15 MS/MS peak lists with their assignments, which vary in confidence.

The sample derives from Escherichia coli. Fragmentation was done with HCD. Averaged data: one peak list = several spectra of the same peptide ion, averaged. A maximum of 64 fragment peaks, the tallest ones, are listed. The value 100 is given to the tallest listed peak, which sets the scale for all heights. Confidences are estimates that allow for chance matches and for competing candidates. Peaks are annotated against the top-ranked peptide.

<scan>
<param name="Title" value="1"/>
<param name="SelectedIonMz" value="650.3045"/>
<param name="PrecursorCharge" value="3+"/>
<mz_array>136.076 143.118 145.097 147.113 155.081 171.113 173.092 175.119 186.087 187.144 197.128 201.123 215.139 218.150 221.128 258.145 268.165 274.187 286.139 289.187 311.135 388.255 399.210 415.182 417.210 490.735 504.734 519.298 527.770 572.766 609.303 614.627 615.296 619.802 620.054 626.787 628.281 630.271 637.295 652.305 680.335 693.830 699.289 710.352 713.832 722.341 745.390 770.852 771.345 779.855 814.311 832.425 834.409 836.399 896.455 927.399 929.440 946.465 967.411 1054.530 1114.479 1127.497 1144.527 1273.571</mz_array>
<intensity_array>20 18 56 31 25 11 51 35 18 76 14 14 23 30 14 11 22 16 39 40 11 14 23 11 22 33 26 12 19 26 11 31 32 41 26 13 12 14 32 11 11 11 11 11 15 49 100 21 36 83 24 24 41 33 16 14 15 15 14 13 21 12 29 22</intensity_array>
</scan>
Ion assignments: [(147.113, "y_1"), (218.150, "y_2"), (289.187, "y_3"), (145.097, "y_3^2+"), (388.255, "y_4"), (519.298, "y_5"), (745.390, "y_7"), (832.425, "y_8"), (946.465, "y_9"), (201.123, "y_2-17"), (929.440, "y_9-17"), (286.139, "int. IDG"), (415.182, "int. DGLE")]
Likeliest peptide: (+58.01)-ATIDGLENMNSPEMVAAK
How sure: probable
Source protein: Small ribosomal subunit protein uS5 (rpsE, P0A7W1); Protein positions: 139-156; Taxon: Escherichia coli; Residues whose order the peaks leave open: A1-M9, P12-E13

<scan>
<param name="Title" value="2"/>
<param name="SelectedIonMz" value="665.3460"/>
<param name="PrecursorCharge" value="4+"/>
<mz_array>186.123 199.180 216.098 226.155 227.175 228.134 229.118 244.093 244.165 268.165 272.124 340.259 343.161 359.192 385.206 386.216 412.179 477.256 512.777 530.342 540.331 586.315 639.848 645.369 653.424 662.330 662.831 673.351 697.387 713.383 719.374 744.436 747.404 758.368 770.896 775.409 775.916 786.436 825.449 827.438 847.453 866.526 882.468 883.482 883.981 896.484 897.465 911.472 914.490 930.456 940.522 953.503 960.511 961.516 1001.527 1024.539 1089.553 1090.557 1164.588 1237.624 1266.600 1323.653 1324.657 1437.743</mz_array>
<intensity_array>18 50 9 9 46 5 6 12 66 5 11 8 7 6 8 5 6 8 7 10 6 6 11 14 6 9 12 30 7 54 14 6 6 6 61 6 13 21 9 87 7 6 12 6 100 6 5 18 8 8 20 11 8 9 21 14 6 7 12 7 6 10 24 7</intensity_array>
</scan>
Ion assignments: [(244.165, "y_2"), (359.192, "y_3"), (586.315, "y_5"), (673.351, "y_6"), (786.436, "y_7"), (914.490, "y_8"), (1001.527, "y_9"), (1164.588, "y_10"), (226.155, "y_2-18"), (385.206, "y_7-17^2+"), (896.484, "y_8-18"), (897.465, "y_8-17"), (268.165, "b_3-18"), (343.161, "int. NLD"), (412.179, "int. PEGQ")]
Likeliest peptide: ATLK(+58.01)PEGQAALDQLYSQLSNLDPK
How sure: probable
Source protein: Outer membrane protein A (ompA, P0A910); Protein positions: 228-251; Taxon: Escherichia coli; Residues whose order the peaks leave open: A1-L14, N20-L21, P23-K24

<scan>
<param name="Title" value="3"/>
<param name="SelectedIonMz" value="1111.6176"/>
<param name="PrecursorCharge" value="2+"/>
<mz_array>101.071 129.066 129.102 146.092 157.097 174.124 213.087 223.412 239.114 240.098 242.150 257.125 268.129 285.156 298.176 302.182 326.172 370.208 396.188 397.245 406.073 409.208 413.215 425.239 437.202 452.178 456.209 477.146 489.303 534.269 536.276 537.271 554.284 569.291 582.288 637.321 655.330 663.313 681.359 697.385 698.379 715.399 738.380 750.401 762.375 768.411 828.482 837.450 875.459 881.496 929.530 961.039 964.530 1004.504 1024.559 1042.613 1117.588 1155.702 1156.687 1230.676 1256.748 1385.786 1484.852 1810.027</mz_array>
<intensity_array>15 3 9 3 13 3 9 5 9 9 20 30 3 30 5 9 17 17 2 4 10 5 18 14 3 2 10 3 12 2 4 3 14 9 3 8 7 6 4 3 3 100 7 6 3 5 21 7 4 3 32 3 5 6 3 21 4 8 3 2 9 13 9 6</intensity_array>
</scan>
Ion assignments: [(489.303, "y_4"), (715.399, "y_6"), (828.482, "y_7"), (929.530, "y_8"), (1042.613, "y_9"), (1155.702, "y_10"), (1256.748, "y_11"), (1385.786, "y_12"), (1484.852, "y_13"), (1810.027, "y_16"), (157.097, "b_1"), (285.156, "b_2"), (413.215, "b_3"), (738.380, "b_6"), (837.450, "b_7"), (697.385, "y_6-18"), (961.039, "y_17-17^2+"), (1024.559, "y_18-18^2+"), (268.129, "b_2-17"), (396.188, "b_3-17"), (129.102, "a_1"), (213.087, "int. PD"), (242.150, "int. QL"), (257.125, "int. QQ"), (326.172, "int. PDI"), (425.239, "int. PDIV"), (456.209, "int. PETQ"), (554.284, "int. PDIVE"), (569.291, "int. PETQL"), (655.330, "int. PDIVET"), (101.071, "immonium Q"), (1156.687, "y_10 isotope")]
Likeliest peptide: (+43.01)-LQQPDIVETLITLPETQLK
How sure: secure
Source protein: PTS system galactitol-specific EIIA component (gatA, P69828); Protein positions: 120-138; Taxon: Escherichia coli; Residues whose order the peaks leave open: P4-I6, P14-E15, T16-K19

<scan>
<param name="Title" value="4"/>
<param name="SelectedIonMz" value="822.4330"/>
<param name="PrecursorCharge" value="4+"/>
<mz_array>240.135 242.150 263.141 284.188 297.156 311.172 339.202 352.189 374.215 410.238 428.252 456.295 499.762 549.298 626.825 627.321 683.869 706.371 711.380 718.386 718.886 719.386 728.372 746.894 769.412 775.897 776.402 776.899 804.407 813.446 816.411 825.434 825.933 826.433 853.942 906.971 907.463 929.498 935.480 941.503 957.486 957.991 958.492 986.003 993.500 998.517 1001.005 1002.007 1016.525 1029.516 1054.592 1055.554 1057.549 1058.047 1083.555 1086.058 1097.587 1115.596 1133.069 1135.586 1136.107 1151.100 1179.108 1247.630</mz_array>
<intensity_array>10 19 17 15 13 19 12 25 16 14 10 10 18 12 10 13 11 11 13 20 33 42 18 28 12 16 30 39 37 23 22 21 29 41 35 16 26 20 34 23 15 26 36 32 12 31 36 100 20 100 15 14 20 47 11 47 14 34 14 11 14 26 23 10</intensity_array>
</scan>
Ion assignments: [(374.215, "y_4"), (728.372, "y_7"), (1136.107, "y_20^2+"), (816.411, "b_8"), (929.498, "b_9"), (1016.525, "b_10"), (1115.596, "b_11"), (297.156, "b_3-18"), (998.517, "b_10-18"), (499.762, "b_10-18^2+"), (1097.587, "b_11-18"), (549.298, "b_11-18^2+")]
Likeliest peptide: KGETLADTISVISTYVDAIVM(+15.99)R(+42.05)HPQEGAAR
How sure: uncertain

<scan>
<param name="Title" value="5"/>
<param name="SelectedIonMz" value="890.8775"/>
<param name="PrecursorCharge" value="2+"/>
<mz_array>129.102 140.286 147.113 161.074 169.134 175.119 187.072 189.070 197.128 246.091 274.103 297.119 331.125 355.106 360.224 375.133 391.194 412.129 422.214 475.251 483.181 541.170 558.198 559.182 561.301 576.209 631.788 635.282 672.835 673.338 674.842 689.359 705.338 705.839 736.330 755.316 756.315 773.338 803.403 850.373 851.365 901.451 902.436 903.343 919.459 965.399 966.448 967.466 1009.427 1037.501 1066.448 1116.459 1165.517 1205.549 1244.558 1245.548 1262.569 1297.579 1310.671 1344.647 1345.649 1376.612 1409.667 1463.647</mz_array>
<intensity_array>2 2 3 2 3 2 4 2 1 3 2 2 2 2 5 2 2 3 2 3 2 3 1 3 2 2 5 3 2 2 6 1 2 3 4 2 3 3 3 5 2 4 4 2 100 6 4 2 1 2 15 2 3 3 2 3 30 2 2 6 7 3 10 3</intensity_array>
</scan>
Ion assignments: [(147.113, "y_1"), (360.224, "y_3"), (475.251, "y_4"), (851.365, "y_7"), (1009.427, "y_9"), (1205.549, "y_11"), (189.070, "b_2"), (246.091, "b_3"), (375.133, "b_4"), (576.209, "b_6"), (129.102, "y_1-18"), (558.198, "b_6-18"), (559.182, "b_6-17"), (161.074, "a_2")]
Likeliest peptide: GMGESNPVTGNTC(+58.01)DNVK
How sure: probable
Source protein: Outer membrane protein A (ompA, P0A910); Protein positions: 299-315; Taxon: Escherichia coli; Residues whose order the peaks leave open: G1-M2, S5-N6, P7-V8, T9-G10, N11-C13, N15-V16

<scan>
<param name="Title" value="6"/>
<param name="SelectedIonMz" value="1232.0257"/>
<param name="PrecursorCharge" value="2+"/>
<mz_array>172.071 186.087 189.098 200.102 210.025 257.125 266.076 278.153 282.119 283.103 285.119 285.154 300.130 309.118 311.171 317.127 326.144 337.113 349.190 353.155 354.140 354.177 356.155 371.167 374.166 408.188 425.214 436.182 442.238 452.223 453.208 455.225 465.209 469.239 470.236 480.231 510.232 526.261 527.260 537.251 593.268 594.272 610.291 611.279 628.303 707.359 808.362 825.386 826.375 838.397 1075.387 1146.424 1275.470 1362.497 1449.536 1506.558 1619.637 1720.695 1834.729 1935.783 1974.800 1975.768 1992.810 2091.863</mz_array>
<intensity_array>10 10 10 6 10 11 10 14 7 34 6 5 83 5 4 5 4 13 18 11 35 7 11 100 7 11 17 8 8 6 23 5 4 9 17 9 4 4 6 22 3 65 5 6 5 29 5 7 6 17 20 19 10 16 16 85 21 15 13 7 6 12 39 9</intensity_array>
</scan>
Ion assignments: [(278.153, "y_2"), (349.190, "y_3"), (480.231, "y_4"), (537.251, "y_5"), (594.272, "y_6"), (707.359, "y_7"), (172.071, "b_2"), (300.130, "b_3"), (371.167, "b_4"), (470.236, "b_5"), (527.260, "b_6"), (628.303, "b_7"), (282.119, "b_3-18"), (283.103, "b_3-17"), (353.155, "b_4-18"), (354.140, "b_4-17"), (452.223, "b_5-18"), (453.208, "b_5-17"), (510.232, "b_6-17"), (610.291, "b_7-18"), (611.279, "b_7-17"), (825.386, "b_9-18"), (442.238, "a_5"), (186.087, "int. GQ"), (200.102, "int. QA"), (257.125, "int. GQA"), (317.127, "int. GGMA"), (374.166, "int. GTNT"), (826.375, "b_9-18 isotope")]
Likeliest peptide: NGQAVGTNTIGSSEAC(+119.00)M(+15.99)LGGMAMK
How sure: secure
Residues whose order the peaks leave open: N1-G2, N8-M17, M23-K24

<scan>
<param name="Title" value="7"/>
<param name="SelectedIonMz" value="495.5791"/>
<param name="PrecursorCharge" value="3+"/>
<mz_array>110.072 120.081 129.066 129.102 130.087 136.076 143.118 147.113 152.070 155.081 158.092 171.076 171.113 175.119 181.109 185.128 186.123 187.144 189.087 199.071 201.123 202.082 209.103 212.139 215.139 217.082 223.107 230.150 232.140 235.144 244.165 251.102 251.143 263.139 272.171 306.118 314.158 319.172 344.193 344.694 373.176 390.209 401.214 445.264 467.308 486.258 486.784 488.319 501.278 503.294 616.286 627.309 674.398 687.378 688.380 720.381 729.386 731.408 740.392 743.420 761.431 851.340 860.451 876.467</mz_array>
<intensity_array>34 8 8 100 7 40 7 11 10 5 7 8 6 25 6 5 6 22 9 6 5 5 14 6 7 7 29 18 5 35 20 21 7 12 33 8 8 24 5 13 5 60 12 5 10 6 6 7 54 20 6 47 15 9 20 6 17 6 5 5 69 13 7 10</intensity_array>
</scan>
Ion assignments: [(175.119, "y_1"), (232.140, "y_2"), (319.172, "y_3"), (390.209, "y_4"), (503.294, "y_5"), (731.408, "y_7"), (860.451, "y_8"), (217.082, "b_2"), (158.092, "y_1-17"), (199.071, "b_2-18"), (851.340, "b_7-18"), (189.087, "a_2"), (136.076, "immonium Y")]
Likeliest peptide: ESYTK(+15.99)EDLLASGR
How sure: secure
Source protein: 3-hydroxydecanoyl-[acyl-carrier-protein] dehydratase (fabA, P0A6Q3); Protein positions: 6-18; Taxon: Escherichia coli; Residues whose order the peaks leave open: E1-S2, Y3-K5, D7-L8

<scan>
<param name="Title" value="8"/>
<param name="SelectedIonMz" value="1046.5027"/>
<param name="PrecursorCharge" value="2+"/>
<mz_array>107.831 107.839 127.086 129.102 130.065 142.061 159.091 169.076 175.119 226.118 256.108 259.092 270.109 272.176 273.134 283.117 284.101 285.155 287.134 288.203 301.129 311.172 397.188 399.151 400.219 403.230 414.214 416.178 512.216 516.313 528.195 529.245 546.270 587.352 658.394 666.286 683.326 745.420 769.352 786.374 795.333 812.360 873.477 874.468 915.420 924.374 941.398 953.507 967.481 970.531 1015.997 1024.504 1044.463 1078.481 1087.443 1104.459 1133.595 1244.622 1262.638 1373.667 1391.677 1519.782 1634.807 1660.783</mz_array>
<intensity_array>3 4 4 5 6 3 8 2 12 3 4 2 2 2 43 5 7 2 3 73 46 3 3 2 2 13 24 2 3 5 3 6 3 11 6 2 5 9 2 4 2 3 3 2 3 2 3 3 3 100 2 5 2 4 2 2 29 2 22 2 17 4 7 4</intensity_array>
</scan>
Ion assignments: [(175.119, "y_1"), (288.203, "y_2"), (403.230, "y_3"), (516.313, "y_4"), (587.352, "y_5"), (658.394, "y_6"), (745.420, "y_7"), (873.477, "y_8"), (970.531, "y_9"), (1133.595, "y_10"), (1262.638, "y_11"), (1391.677, "y_12"), (1519.782, "y_13"), (301.129, "b_2"), (414.214, "b_3"), (953.507, "y_9-17"), (1244.622, "y_11-18"), (1373.667, "y_12-18"), (1660.783, "y_14-18"), (283.117, "b_2-18"), (284.101, "b_2-17"), (397.188, "b_3-17"), (812.360, "b_6-18"), (941.398, "b_7-18"), (1104.459, "b_8-18"), (273.134, "a_2"), (226.118, "int. PQ"), (259.092, "int. EE"), (287.134, "int. QSA"), (159.091, "immonium W"), (874.468, "y_8 isotope")]
Likeliest peptide: NWID(+43.99)KEEYPQSAAIDLR
How sure: secure
Residues whose order the peaks leave open: N1-W2

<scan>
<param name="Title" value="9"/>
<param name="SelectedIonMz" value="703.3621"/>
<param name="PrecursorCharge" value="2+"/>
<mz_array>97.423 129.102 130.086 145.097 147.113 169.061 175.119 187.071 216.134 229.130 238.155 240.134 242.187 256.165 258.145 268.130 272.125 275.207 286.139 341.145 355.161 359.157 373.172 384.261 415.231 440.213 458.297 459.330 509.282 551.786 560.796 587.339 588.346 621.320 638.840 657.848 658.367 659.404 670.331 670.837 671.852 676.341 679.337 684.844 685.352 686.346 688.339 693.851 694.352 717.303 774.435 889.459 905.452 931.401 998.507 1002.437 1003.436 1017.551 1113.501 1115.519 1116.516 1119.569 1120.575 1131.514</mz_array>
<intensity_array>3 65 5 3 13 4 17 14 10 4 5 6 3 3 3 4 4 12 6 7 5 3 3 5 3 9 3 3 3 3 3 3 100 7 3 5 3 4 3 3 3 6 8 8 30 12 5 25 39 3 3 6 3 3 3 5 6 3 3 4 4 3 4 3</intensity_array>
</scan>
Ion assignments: [(147.113, "y_1"), (275.207, "y_2"), (905.452, "y_8"), (1120.575, "y_10"), (560.796, "y_10^2+"), (638.840, "y_12^2+"), (187.071, "b_2"), (286.139, "b_3"), (373.172, "b_4"), (931.401, "b_9"), (1002.437, "b_10"), (1131.514, "b_11"), (129.102, "y_1-18"), (130.086, "y_1-17"), (458.297, "y_4-17"), (587.339, "y_5-17"), (551.786, "y_10-18^2+"), (169.061, "b_2-18"), (268.130, "b_3-18"), (355.161, "b_4-18"), (1113.501, "b_11-18"), (258.145, "a_3"), (694.352, "precursor-18^2+"), (272.125, "int. AEA"), (359.157, "int. KDD"), (1003.436, "b_10 isotope")]
Likeliest peptide: EGVSKDDAEAL(+15.99)KK
How sure: secure
Source protein: Large ribosomal subunit protein bL12 (rplL, P0A7K2); Protein positions: 97-109; Taxon: Escherichia coli; Residues whose order the peaks leave open: D6-E9

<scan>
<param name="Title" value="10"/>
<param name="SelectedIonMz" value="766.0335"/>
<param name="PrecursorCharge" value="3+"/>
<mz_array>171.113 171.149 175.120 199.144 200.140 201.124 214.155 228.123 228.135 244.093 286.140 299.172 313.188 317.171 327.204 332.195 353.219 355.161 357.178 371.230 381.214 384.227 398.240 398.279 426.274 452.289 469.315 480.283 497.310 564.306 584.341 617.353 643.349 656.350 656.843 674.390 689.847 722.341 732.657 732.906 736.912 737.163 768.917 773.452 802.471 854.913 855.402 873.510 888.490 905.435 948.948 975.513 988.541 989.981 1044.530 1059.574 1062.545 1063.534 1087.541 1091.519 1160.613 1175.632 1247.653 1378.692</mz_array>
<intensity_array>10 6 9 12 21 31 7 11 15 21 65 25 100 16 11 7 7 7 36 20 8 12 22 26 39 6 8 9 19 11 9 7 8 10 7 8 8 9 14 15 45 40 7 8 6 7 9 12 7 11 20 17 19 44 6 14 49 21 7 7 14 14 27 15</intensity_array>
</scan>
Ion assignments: [(855.402, "y_15^2+"), (171.113, "b_2"), (286.140, "b_3"), (381.214, "b_4-18")]
Likeliest peptide: IGDISTSNEMSTADAKEDLIK(+58.01)
How sure: uncertain

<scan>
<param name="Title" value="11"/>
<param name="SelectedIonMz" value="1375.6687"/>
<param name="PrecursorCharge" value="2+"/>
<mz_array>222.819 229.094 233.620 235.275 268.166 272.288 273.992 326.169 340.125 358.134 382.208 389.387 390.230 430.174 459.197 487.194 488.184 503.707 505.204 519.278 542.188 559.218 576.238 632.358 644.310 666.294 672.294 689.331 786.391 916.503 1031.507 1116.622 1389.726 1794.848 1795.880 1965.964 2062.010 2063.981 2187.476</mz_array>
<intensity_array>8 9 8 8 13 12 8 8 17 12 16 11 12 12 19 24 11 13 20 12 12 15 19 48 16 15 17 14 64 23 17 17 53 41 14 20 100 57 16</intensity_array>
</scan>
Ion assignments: [(390.230, "y_4"), (519.278, "y_5"), (632.358, "y_6"), (916.503, "y_9"), (1116.622, "y_11"), (1389.726, "y_14"), (1794.848, "y_17"), (2062.010, "y_20"), (1031.507, "y_20^2+"), (358.134, "b_3"), (505.204, "b_4"), (576.238, "b_5"), (689.331, "b_6"), (786.391, "b_7"), (340.125, "b_3-18"), (487.194, "b_4-18"), (488.184, "b_4-17"), (559.218, "b_5-17"), (672.294, "b_6-17"), (229.094, "int. NN"), (268.166, "int. PAV"), (382.208, "int. PAVN"), (1795.880, "y_17 isotope")]
Likeliest peptide: ENNFALPAVNC(+57.02)V(+31.99)GTDSINAVLETAAK
How sure: probable
Source protein: Fructose-bisphosphate aldolase class 2 (fbaA, P0AB71); Protein positions: 27-52; Taxon: Escherichia coli; Residues whose order the peaks leave open: E1-N3, A8-V9, N10-V12, G13-D15, S16-I17, N18-V20, T23-K26

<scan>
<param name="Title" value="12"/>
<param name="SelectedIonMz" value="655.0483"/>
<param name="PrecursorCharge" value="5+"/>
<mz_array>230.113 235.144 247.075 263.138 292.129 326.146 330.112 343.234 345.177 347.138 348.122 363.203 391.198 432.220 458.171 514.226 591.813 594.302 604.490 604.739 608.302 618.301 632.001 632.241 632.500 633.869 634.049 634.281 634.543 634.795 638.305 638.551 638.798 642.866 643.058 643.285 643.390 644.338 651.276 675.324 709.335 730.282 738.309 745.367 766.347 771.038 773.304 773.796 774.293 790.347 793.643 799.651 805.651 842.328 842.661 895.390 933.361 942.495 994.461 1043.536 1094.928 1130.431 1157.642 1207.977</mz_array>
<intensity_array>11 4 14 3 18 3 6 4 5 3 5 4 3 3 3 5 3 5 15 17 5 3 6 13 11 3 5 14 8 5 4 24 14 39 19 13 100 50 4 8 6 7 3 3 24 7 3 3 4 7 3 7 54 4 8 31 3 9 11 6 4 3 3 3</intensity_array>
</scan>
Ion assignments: [(514.226, "y_5"), (326.146, "y_6^2+"), (247.075, "b_2"), (348.122, "b_3"), (330.112, "b_3-18"), (458.171, "b_4-18")]
Likeliest peptide: DMTQPEGEHSAHEGMEGMEGM(+15.99)DMSHAESAH
How sure: outside chance
Alternatives: DMTQPEGEHSAHEGMEGMEGMDM(+15.99)SHAESAH (outside chance); DMTQPEGEHSAHEGMEGM(+15.99)EGMDMSHAESAH (outside chance); DMTQPEGEHSAHEGM(+15.99)EGMEGMDMSHAESAH (outside chance)

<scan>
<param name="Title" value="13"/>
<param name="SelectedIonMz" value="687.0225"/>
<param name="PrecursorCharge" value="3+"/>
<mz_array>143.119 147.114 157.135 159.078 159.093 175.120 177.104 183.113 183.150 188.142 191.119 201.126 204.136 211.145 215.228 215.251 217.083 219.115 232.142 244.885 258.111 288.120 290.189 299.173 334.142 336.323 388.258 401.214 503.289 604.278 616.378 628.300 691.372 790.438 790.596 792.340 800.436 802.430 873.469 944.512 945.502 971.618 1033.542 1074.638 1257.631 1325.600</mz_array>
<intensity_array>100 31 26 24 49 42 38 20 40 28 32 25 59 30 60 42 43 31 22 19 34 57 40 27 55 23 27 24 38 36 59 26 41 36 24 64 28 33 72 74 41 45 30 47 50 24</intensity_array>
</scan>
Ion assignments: [(147.114, "y_1"), (204.136, "y_2"), (388.258, "y_4"), (503.289, "y_5"), (616.378, "y_6"), (802.430, "y_7"), (873.469, "y_8"), (944.512, "y_9"), (219.115, "b_2"), (334.142, "b_3"), (792.340, "b_8"), (1257.631, "b_13"), (191.119, "a_2"), (945.502, "y_9 isotope")]
Likeliest peptide: FADVAC(+57.02)AGPLLAAE(+57.02)LDALGK
How sure: secure
Source protein: Phosphoglycerate kinase (pgk, P0A799); Protein positions: 157-176; Taxon: Escherichia coli; Residues whose order the peaks leave open: F1-A2, V4-G8, P9-L11, A17-L18

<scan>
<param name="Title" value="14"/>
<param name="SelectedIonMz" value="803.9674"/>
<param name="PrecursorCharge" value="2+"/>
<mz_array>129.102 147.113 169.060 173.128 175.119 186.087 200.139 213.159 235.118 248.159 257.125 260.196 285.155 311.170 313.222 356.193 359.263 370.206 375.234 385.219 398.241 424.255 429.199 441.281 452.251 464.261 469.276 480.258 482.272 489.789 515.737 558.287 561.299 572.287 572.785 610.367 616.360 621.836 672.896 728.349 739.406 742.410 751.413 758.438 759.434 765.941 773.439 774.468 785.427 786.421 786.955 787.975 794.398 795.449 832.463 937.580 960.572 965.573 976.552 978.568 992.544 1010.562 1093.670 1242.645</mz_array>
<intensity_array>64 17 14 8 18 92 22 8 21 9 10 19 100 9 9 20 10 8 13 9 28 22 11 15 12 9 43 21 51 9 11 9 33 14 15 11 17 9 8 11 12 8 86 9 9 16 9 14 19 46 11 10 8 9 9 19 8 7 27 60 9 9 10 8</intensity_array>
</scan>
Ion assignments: [(147.113, "y_1"), (248.159, "y_2"), (385.219, "y_3"), (482.272, "y_4"), (610.367, "y_5"), (978.568, "y_9"), (489.789, "y_9^2+"), (186.087, "b_2"), (285.155, "b_3"), (398.241, "b_4"), (469.276, "b_5"), (129.102, "y_1-18"), (464.261, "y_4-18"), (169.060, "b_2-17"), (452.251, "b_5-17"), (441.281, "a_5"), (795.449, "precursor-17^2+"), (213.159, "int. VL"), (235.118, "int. PH")]
Likeliest peptide: GQVLAK(+31.99)PGTIKPHTK
How sure: secure
Residues whose order the peaks leave open: G1-Q2, P7-I10

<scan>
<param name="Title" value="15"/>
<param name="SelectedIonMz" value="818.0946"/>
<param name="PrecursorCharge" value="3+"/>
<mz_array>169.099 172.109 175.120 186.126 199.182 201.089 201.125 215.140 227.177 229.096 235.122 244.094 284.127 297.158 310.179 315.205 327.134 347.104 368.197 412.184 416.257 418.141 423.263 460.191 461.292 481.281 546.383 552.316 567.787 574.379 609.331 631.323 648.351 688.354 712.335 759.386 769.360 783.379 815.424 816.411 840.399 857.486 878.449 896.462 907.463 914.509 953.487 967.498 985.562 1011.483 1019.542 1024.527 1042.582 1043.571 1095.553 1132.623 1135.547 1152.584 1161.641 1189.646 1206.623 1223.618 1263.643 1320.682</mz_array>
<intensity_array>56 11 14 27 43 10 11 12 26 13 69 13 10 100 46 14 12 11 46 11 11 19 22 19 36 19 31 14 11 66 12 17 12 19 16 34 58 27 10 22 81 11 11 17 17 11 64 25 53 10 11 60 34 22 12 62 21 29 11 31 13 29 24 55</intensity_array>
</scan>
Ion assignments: [(310.179, "y_2"), (423.263, "y_3"), (609.331, "y_4"), (769.360, "y_5"), (840.399, "y_6"), (953.487, "y_7"), (1024.527, "y_8"), (1152.584, "y_9"), (1223.618, "y_10"), (1320.682, "y_11"), (227.177, "b_2"), (461.292, "b_4"), (574.379, "b_5"), (857.486, "b_8"), (985.562, "b_9"), (1132.623, "b_10"), (412.184, "y_6-17^2+"), (1135.547, "y_9-17"), (567.787, "y_9-18^2+"), (199.182, "a_2"), (546.383, "a_5"), (169.099, "int. PA"), (235.122, "int. PH"), (244.094, "int. DQ"), (284.127, "int. PAD"), (297.158, "int. PAQ"), (347.104, "int. C(+57.02)E(+57.02)"), (368.197, "int. PAQA"), (418.141, "int. AC(+57.02)E(+57.02)"), (460.191, "int. C(+57.02)E(+57.02)L"), (481.281, "int. PAQAL"), (552.316, "int. PAQALA"), (631.323, "int. PHIPAD")]
Likeliest peptide: LLPHIPADQFPAQALAC(+57.02)E(+57.02)LYK
How sure: secure
Source protein: Tryptophanase (tnaA, P0A853); Protein positions: 367-387; Taxon: Escherichia coli; Residues whose order the peaks leave open: P3-H4, P6-D8, Y20-K21